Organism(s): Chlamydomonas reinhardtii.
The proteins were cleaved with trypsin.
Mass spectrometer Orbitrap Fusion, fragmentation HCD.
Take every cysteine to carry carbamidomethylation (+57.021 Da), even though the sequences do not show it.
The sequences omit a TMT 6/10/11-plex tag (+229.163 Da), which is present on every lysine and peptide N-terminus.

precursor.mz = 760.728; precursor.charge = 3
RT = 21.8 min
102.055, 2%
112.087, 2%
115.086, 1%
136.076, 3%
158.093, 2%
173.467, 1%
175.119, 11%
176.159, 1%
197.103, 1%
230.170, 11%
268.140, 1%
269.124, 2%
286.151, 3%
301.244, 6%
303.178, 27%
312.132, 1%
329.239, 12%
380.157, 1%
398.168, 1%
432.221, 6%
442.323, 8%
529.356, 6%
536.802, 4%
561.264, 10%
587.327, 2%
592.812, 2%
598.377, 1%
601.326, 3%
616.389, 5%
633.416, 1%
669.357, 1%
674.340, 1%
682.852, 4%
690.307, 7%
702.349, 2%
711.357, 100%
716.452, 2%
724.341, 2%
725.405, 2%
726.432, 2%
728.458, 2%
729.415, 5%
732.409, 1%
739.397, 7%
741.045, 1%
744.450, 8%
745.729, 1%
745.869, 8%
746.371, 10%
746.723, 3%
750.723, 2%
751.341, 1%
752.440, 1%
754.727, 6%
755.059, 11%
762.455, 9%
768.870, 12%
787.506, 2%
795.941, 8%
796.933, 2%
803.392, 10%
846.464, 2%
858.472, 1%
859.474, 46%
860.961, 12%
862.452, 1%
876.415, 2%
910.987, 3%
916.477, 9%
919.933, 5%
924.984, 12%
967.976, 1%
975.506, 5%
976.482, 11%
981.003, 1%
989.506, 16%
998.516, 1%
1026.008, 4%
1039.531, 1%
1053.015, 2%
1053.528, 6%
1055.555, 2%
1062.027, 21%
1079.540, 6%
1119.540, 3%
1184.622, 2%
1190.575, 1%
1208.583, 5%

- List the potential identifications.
  VLSSQN[Deamidated]GREYLLEEEQR
Conf.: 99%

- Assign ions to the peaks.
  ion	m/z
y1	175.12
y2	303.18
y3	432.22
y4	561.26
y5	690.31
y6	803.39
y8	1079.54
y9	1208.58
y11 2+	711.36
y12 2+	768.87
y14 2+	876.42
y15 2+	919.93
y16 2+	976.48
b1	329.24
b2	442.32
b3	529.36
b4	616.39
b5	744.45
b6	859.47
b8 2+	536.80
b9 2+	601.33
b10 2+	682.85
b11 2+	739.40
b12 2+	795.94
b14 2+	924.98
b15 2+	989.51
b16 2+	1053.53
y1-NH3	158.09
y2-NH3	286.15
y9-H2O	1190.58
y11-H2O 2+	702.35
b4-H2O	598.38
b5-H2O	726.43
b9-NH3	1184.62
b9-NH3 2+	592.81
b10-NH3 2+	674.34
a1	301.24
a5	716.45
precursor-H2O 3+	754.73
precursor-NH3 3+	755.06
imm E	102.06
imm R-NH3	112.09
imm Y	136.08
tag ion	230.17

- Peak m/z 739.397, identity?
  Ion b11 2+ is the peak at m/z 739.397: the first 11 residues (VLSSQNGREYL), charge 2+.

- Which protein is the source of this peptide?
  H(+)-exporting diphosphatase (CHLRE_09g394436v5, A8J0B0), residues 40 to 56; number of other genes with the same peptide: 1.

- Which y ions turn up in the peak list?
  y1, y2, y3, y4, y5, y6, y8, y9, y11, y12, y14, y15 and y16.

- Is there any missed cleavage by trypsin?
  Cleavage did not occur after R8; the total is 1.